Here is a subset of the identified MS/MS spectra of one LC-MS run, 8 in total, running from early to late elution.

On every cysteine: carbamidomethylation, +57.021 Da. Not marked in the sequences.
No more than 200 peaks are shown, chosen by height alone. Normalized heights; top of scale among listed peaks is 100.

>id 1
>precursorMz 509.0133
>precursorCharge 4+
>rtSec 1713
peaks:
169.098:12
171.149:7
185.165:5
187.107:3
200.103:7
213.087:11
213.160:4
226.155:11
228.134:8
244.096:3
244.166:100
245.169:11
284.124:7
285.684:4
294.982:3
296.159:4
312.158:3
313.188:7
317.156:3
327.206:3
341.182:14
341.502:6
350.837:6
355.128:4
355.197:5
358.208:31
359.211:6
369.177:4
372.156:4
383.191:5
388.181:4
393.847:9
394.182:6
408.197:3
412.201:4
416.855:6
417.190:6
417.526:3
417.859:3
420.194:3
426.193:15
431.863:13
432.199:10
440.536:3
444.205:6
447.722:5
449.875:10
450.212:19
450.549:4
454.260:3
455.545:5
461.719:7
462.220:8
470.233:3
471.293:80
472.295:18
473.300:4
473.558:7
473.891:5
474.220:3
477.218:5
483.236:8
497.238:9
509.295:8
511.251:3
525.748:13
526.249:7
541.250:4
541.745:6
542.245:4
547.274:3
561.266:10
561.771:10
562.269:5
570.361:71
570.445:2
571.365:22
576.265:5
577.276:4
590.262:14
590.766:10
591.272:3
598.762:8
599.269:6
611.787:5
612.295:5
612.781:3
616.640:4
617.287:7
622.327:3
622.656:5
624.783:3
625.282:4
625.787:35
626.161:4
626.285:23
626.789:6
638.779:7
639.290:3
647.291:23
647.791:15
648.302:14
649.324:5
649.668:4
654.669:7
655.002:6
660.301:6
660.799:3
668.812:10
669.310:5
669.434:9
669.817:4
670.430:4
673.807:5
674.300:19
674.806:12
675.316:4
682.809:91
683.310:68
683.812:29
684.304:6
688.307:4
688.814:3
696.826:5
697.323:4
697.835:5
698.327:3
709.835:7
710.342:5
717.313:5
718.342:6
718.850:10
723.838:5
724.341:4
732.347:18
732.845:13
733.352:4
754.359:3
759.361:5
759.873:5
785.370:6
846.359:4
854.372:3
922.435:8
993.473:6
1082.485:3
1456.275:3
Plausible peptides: {"APDVQHHHAQENVVINPK": "confident, 99%"}
Annotation: 169.098 -> b2, 185.165 -> int. VI-28, 200.103 -> int. AQ, 213.087 -> int. PD, 213.160 -> int. VI, 226.155 -> y2-18, 228.134 -> int. VQ, 244.166 -> y2, 245.169 -> y2 M+1, 284.124 -> b3, 285.684 -> y5^2+, 312.158 -> int. PDV, 313.188 -> int. NVV, 327.206 -> int. VIN, 341.182 -> y3-17, 355.197 -> a4, 358.208 -> y3, 359.211 -> y3 M+1, 383.191 -> b4, 455.545 -> b12^3+, 461.719 -> b8^2+, 462.220 -> b8^2+ M+1, 471.293 -> y4, 472.295 -> y4 M+1, 473.300 -> y4 M+2, 474.220 -> int. HHAQ, 497.238 -> b9^2+, 511.251 -> b5, 561.266 -> b10^2+, 561.771 -> b10^2+ M+1, 562.269 -> b10^2+ M+2, 570.361 -> y5, 571.365 -> y5 M+1, 577.276 -> int. PDVQH, 625.787 -> b11^2+, 626.285 -> b11^2+ M+1, 626.789 -> b11^2+ M+2, 654.669 -> y17^3+, 655.002 -> y17^3+ M+1, 669.434 -> y6, 673.807 -> b12-18^2+, 674.300 -> b12-17^2+, 674.806 -> b12-17^2+ M+1, 682.809 -> b12^2+, 683.310 -> b12^2+ M+1, 683.812 -> b12^2+ M+2, 732.347 -> b13^2+, 732.845 -> b13^2+ M+1, 733.352 -> b13^2+ M+2, 785.370 -> b7, 922.435 -> b8, 993.473 -> b9

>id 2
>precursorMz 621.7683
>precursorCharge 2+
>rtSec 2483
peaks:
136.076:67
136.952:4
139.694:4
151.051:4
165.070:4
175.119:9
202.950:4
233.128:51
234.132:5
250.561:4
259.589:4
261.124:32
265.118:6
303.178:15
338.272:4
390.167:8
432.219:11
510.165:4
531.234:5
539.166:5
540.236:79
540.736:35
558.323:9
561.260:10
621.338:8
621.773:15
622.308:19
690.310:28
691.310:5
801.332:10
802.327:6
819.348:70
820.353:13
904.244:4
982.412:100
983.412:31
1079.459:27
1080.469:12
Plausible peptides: {"YPYEEEEQR": "confident, 99%"}
Annotation: 136.076 -> imm. Y, 175.119 -> y1, 233.128 -> a2, 234.132 -> a2 M+1, 261.124 -> b2, 303.178 -> y2, 390.167 -> int. PYE, 432.219 -> y3, 531.234 -> y8-18^2+, 540.236 -> y8^2+, 540.736 -> y8^2+ M+1, 561.260 -> y4, 690.310 -> y5, 691.310 -> y5 M+1, 801.332 -> y6-18, 819.348 -> y6, 820.353 -> y6 M+1, 982.412 -> y7, 983.412 -> y7 M+1, 1079.459 -> y8, 1080.469 -> y8 M+1

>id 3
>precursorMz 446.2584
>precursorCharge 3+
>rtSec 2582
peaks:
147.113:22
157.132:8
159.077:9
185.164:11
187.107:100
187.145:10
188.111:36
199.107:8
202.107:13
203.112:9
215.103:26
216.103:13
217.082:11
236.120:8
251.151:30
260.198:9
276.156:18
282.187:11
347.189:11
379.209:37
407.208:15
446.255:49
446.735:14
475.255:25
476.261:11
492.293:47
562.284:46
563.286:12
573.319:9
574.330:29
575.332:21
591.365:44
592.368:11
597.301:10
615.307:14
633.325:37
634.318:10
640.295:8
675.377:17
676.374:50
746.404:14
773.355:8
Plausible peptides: {"LHQLVLASGAAEK": "confident, 99%"}
Annotation: 147.113 -> y1, 159.077 -> int. AS, 251.151 -> b2, 276.156 -> y2, 347.189 -> y3, 379.209 -> b3, 446.255 -> precursor^3+, 475.255 -> y5, 476.261 -> y5 M+1, 492.293 -> b4, 562.284 -> y6, 563.286 -> y6 M+1, 574.330 -> b5-17, 575.332 -> b5-17 M+1, 591.365 -> b5, 592.368 -> b5 M+1, 615.307 -> y7-18, 633.325 -> y7, 746.404 -> y8

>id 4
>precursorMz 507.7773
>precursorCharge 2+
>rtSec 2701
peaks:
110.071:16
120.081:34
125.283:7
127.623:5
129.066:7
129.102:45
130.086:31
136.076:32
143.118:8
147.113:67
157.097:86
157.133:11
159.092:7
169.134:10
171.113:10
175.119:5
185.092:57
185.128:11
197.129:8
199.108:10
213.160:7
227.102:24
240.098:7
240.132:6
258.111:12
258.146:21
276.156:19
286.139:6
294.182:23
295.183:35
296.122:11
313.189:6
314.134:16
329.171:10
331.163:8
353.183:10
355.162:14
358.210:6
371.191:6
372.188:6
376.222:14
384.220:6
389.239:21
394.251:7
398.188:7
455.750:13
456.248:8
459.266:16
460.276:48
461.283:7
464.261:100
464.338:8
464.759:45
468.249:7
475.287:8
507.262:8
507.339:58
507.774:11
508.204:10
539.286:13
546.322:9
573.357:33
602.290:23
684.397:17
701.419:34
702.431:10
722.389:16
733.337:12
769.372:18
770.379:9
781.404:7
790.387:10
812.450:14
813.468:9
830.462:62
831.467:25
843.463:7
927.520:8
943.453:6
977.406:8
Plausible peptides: {"SPEQIALEK": "confident, 99%"}
Annotation: 129.102 -> y1-18, 130.086 -> y1-17, 147.113 -> y1, 157.097 -> a2, 157.133 -> int. IA-28, 185.092 -> b2, 185.128 -> int. IA, 199.108 -> int. PE-28, 227.102 -> int. PE, 258.146 -> y2-18, 276.156 -> y2, 286.139 -> a3, 296.122 -> b3-18, 313.189 -> int. QIA, 314.134 -> b3, 353.183 -> int. EQI-18, 355.162 -> int. PEQ, 371.191 -> int. EQI, 389.239 -> y3, 455.750 -> y8-17^2+, 456.248 -> y8-17^2+ M+1, 460.276 -> y4, 461.283 -> y4 M+1, 464.261 -> y8^2+, 464.759 -> y8^2+ M+1, 507.774 -> precursor^2+, 539.286 -> int. PEQIA, 573.357 -> y5, 684.397 -> y6-17, 701.419 -> y6, 812.450 -> y7-18, 830.462 -> y7, 831.467 -> y7 M+1, 927.520 -> y8

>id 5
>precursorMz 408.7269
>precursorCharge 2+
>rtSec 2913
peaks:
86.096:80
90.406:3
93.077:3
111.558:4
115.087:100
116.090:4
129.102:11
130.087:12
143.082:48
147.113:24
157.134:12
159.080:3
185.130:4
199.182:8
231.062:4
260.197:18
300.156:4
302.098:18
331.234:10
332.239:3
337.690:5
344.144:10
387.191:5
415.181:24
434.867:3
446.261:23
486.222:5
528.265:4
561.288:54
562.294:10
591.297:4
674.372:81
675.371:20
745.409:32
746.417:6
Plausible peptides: {"AALDDALK": "confident, 99%"}
Annotation: 86.096 -> imm. L/I, 115.087 -> a2, 116.090 -> a2 M+1, 129.102 -> y1-18, 130.087 -> y1-17, 143.082 -> b2, 147.113 -> y1, 157.134 -> int. AL-28, 185.130 -> int. AL, 231.062 -> int. DD, 260.197 -> y2, 300.156 -> int. ALD, 302.098 -> int. DDA, 331.234 -> y3, 332.239 -> y3 M+1, 337.690 -> y6^2+, 344.144 -> int. LDD, 415.181 -> int. ALDD, 446.261 -> y4, 486.222 -> b5, 561.288 -> y5, 562.294 -> y5 M+1, 674.372 -> y6, 675.371 -> y6 M+1, 745.409 -> y7, 746.417 -> y7 M+1

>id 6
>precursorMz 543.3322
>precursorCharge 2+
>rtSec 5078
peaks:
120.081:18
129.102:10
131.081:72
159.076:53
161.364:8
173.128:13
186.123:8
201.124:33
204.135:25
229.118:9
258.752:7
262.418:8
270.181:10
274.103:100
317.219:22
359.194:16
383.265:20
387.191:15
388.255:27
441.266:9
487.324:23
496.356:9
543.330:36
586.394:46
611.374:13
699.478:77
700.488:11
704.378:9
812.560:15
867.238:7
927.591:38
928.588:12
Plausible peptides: {"SADILVVAIGK": "confident, 99%"}
Annotation: 129.102 -> y1-18, 131.081 -> a2, 159.076 -> b2, 186.123 -> y2-18, 201.124 -> int. DI-28, 204.135 -> y2, 229.118 -> int. DI, 270.181 -> int. VVA, 274.103 -> b3, 317.219 -> y3, 359.194 -> a4, 383.265 -> int. LVVA, 387.191 -> b4, 388.255 -> y4, 487.324 -> y5, 543.330 -> precursor^2+, 586.394 -> y6, 699.478 -> y7, 700.488 -> y7 M+1, 812.560 -> y8, 927.591 -> y9, 928.588 -> y9 M+1

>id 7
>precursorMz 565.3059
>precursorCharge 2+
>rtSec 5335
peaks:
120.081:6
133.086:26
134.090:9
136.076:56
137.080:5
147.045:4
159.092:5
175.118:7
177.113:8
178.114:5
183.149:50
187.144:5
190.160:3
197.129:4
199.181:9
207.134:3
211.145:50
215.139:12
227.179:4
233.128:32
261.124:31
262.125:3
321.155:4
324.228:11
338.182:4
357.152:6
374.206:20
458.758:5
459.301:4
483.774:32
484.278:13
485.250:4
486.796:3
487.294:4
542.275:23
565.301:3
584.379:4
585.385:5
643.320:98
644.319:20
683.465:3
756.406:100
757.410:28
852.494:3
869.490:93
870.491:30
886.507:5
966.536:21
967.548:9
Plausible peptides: {"YPLITGFYR": "confident, 99%"}
Annotation: 120.081 -> imm. F, 136.076 -> imm. Y, 137.080 -> imm. Y M+1, 175.118 -> y1, 183.149 -> int. PL-28, 187.144 -> int. IT-28, 197.129 -> int. IT-18, 211.145 -> int. PL, 215.139 -> int. IT, 233.128 -> a2, 261.124 -> b2, 262.125 -> b2 M+1, 321.155 -> y2-17, 324.228 -> int. PLI, 338.182 -> y2, 374.206 -> b3, 483.774 -> y8^2+, 484.278 -> y8^2+ M+1, 485.250 -> y3, 487.294 -> b4, 542.275 -> y4, 643.320 -> y5, 644.319 -> y5 M+1, 756.406 -> y6, 757.410 -> y6 M+1, 869.490 -> y7, 870.491 -> y7 M+1, 966.536 -> y8

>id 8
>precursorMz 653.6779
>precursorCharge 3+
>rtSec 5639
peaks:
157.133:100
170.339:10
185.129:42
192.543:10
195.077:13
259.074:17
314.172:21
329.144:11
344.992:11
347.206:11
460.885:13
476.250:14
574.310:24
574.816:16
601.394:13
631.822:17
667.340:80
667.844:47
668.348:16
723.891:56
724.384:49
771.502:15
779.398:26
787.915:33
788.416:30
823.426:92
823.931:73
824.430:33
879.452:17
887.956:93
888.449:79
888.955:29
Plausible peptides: {"ALEAQIADLSSRLDEATR": "confident, 99%"}
Annotation: 157.133 -> a2, 185.129 -> b2, 314.172 -> b3, 347.206 -> y3, 476.250 -> y4, 574.310 -> y10^2+, 574.816 -> y10^2+ M+1, 631.822 -> y11^2+, 667.340 -> y12^2+, 667.844 -> y12^2+ M+1, 668.348 -> y12^2+ M+2, 723.891 -> y13^2+, 779.398 -> y14-17^2+, 787.915 -> y14^2+, 788.416 -> y14^2+ M+1, 823.426 -> y15^2+, 823.931 -> y15^2+ M+1, 824.430 -> y15^2+ M+2, 879.452 -> y16-17^2+, 887.956 -> y16^2+

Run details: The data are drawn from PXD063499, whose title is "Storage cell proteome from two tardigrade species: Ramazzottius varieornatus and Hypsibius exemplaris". The study covers Ramazzottius varieornatus and Hypsibius exemplaris. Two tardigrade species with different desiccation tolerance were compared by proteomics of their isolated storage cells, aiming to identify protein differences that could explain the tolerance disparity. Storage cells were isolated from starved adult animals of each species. Recorded for this sample: material: storage cells; treatment: starved 48 h. The protease here was trypsin. Mass spectrometer: Orbitrap Exploris 480. Fragmentation method: HCD.